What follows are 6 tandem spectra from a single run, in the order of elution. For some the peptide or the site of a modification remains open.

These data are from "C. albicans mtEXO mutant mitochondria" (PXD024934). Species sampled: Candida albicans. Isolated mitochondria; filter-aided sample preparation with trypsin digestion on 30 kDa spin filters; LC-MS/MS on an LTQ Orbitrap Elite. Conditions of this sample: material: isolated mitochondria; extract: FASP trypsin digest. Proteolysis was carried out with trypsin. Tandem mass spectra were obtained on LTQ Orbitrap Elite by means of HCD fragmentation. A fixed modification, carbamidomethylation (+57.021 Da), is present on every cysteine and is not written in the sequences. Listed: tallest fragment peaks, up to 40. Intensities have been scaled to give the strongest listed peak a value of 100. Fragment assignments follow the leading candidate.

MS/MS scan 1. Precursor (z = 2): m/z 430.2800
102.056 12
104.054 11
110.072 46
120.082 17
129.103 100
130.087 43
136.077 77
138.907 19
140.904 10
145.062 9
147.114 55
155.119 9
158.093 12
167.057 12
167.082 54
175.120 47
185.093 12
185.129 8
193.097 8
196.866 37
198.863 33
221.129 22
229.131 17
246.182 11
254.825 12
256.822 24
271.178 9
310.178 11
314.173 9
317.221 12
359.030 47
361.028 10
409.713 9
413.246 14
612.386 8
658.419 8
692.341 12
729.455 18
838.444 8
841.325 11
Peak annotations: 147.114 (y1), 246.182 (y2), 317.221 (y3), 658.419 (y6), 729.455 (y7), 129.103 (y1-18), 130.087 (y1-17), 102.056 (immonium E)
First choice: KAEIVAVK selected as M+2 (secure)
Monoisotopic mass: 856.5382 Da | Matched intensity: 29% | Backbone bonds with an ion: 5 of 7 | Precursor neutral mass: 858.545 Da (M+2 peak)

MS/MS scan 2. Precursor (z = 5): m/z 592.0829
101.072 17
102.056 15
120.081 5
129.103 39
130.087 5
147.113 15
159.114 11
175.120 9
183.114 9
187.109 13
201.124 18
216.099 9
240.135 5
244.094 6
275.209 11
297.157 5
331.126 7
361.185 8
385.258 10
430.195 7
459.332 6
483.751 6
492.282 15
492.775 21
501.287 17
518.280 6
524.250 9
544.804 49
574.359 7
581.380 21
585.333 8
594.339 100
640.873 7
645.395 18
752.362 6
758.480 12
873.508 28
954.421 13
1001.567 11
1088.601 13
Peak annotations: 175.120 (y1), 385.258 (y3), 581.380 (y5), 640.873 (y11^2+), 240.135 (b2-18), 102.056 (a1), 101.072 (immonium Q)
First choice: EKEENPDKDDDNDEEQSNLKPVPLR selected as M+3 (uncertain)
Precursor neutral mass: 2955.378 Da (M+3 peak)

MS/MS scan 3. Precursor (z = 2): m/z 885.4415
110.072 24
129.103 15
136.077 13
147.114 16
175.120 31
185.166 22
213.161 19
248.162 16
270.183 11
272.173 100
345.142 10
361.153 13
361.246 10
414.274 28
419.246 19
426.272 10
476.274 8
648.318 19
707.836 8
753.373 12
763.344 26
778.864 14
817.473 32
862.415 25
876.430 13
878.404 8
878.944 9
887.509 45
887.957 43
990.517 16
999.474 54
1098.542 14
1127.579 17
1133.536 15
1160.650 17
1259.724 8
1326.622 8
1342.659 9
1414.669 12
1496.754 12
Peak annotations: 175.120 (y1), 419.246 (y3), 648.318 (y5), 763.344 (y6), 862.415 (y7), 999.474 (y8), 1098.542 (y9), 1326.622 (y11), 778.864 (y13^2+), 213.161 (b2), 185.166 (a2), 876.430 (precursor-17^2+), 345.142 (int. TEN), 110.072 (immonium H)
First choice: VLTENNVHVDNDLMR selected as M+1 (secure)
Monoisotopic mass: 1767.8574 Da | Matched intensity: 37% | Backbone bonds with an ion: 9 of 14 | Precursor neutral mass: 1768.868 Da (M+1 peak)

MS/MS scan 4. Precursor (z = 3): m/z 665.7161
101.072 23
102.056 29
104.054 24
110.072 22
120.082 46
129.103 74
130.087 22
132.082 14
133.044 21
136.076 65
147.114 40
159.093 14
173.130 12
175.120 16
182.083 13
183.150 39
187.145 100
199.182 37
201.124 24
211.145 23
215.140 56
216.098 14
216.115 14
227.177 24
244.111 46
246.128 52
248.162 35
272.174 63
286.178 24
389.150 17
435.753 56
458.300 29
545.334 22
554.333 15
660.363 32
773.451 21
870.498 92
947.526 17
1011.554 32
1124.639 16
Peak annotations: 147.114 (y1), 248.162 (y2), 458.300 (y4), 545.334 (y5), 660.363 (y6), 773.451 (y7), 870.498 (y8), 435.753 (y8^2+), 554.333 (b5), 1011.554 (b9), 1124.639 (b10), 129.103 (y1-18), 130.087 (y1-17), 101.072 (immonium Q), 102.056 (immonium E)
First choice: KPSIQLNTELPLDSPLTK selected as M+1 (secure)
Monoisotopic mass: 1993.1096 Da | Matched intensity: 40% | Backbone bonds with an ion: 9 of 17 | Precursor neutral mass: 1994.126 Da (M+1 peak)

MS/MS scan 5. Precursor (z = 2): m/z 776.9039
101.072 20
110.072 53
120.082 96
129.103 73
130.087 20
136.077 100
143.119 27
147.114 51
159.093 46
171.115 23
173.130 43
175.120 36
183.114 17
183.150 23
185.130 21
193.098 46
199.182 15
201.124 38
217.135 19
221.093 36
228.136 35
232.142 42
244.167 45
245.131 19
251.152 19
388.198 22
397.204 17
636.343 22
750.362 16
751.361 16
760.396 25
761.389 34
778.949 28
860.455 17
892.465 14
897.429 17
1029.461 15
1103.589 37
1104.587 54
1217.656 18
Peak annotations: 175.120 (y1), 232.142 (y2), 761.389 (y7), 860.455 (y8), 1104.587 (y10), 221.093 (b2), 892.465 (b8), 193.098 (a2), 120.082 (immonium F), 136.077 (immonium Y)
First choice: GYINPFVTLAEN[Deamidated]GR selected as M+1 (favoured)
Precursor neutral mass: 1551.793 Da (M+1 peak)

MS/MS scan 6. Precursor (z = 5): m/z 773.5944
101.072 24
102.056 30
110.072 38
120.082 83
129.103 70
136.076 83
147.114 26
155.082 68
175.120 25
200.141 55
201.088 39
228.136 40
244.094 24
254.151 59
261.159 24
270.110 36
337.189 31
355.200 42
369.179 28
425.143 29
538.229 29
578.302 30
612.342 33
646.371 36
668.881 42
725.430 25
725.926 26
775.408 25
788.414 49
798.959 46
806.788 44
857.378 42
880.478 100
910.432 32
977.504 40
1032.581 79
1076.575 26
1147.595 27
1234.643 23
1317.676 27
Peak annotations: 175.120 (y1), 646.371 (y5), 880.478 (y7), 612.342 (y10^2+), 668.881 (y11^2+), 725.430 (y12^2+), 798.959 (y13^2+), 1032.581 (y18^2+), 806.788 (y22^3+), 425.143 (b4), 538.229 (b5), 857.378 (b8), 244.094 (int. GEG), 254.151 (int. PGV), 270.110 (int. PGD), 355.200 (int. TPGV), 369.179 (int. PGDV), 101.072 (immonium Q), 102.056 (immonium E), 110.072 (immonium H), 120.082 (immonium F), 725.926 (y12^2+ isotope)
First choice: DGDHITFAGEGDQTPGVTPGDVVFIISQKPHPVFQR selected as M+2 (probable)
Monoisotopic mass: 3860.9122 Da | Matched intensity: 56% | Backbone bonds with an ion: 12 of 35 | Precursor neutral mass: 3862.936 Da (M+2 peak)